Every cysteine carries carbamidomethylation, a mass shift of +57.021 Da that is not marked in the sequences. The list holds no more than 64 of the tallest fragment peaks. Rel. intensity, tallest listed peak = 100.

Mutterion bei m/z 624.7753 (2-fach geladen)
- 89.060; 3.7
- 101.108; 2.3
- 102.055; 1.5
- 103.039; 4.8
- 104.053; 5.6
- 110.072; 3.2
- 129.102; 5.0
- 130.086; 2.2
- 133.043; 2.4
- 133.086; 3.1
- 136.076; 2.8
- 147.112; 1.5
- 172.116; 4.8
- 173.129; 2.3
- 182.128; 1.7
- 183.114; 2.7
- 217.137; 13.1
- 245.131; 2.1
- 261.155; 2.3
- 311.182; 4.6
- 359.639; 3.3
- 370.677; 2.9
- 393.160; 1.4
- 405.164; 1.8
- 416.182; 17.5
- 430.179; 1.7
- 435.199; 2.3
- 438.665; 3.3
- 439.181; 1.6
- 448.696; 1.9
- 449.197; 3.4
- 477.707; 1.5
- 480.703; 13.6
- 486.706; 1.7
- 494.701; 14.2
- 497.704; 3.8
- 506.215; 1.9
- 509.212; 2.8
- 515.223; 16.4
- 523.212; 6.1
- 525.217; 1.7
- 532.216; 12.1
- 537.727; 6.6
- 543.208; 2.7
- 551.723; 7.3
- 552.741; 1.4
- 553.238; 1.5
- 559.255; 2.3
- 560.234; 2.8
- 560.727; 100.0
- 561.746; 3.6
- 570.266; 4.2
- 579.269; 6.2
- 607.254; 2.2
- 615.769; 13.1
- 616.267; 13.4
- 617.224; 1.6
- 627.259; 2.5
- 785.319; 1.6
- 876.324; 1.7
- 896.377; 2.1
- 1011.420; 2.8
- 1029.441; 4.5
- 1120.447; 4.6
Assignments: no ion series assigned
Possible identities: no reliable match
Neutral mass: 1247.536 Da

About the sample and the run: The sample originates from Plasmodium falciparum 3D7. Digested with trypsin. Fragmentation: HCD; instrument: Q Exactive HF.